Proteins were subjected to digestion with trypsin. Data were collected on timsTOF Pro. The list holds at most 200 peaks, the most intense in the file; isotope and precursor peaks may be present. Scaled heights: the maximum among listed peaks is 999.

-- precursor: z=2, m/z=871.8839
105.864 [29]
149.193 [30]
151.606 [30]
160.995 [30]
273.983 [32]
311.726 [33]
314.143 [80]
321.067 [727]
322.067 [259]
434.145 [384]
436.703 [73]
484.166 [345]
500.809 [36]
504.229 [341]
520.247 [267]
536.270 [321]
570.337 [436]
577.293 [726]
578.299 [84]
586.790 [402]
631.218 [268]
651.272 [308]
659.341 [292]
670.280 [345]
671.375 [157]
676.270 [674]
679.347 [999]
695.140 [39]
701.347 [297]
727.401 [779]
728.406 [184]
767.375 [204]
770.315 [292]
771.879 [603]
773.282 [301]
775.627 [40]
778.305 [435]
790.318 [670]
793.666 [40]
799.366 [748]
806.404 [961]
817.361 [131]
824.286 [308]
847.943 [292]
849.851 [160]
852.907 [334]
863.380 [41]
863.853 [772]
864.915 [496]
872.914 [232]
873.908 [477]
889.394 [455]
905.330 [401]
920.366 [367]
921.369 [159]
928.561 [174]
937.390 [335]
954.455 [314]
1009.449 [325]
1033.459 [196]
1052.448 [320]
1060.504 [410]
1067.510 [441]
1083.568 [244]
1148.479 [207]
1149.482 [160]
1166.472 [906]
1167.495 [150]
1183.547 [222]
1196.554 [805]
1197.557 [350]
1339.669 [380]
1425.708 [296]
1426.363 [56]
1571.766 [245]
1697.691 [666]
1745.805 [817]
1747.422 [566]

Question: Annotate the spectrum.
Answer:
| m/z | ion |
|---|---|
| 806.404 | y7 |
| 1166.472 | b9 |
| 1196.554 | y10 |
| 321.067 | b2 |
| 577.293 | y5 |
| 676.270 | b5 |
| 790.318 | b6 |
| 1067.510 | y9 |
| 434.145 | b3 |
| 920.366 | b7-NH3 |
| 1197.557 | y10 iso1 |
| 937.390 | b7 |
| 773.282 | b6-NH3 |
| 322.067 | b2 iso1 |
| 1148.479 | b9-H2O |
| 1149.482 | b9-H2O iso1 |
| 921.369 | b7-NH3 iso1 |
| 578.299 | y5 iso1 |
| 863.380 | precursor-NH3^2+ |

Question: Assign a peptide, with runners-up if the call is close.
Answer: C[Carbamidomethyl]C[Carbamidomethyl]LLENFQTPEGFK (0.99)

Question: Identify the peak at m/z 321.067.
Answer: That peak, m/z 321.067, is b2: the first 2 residues (CC), charge 1+.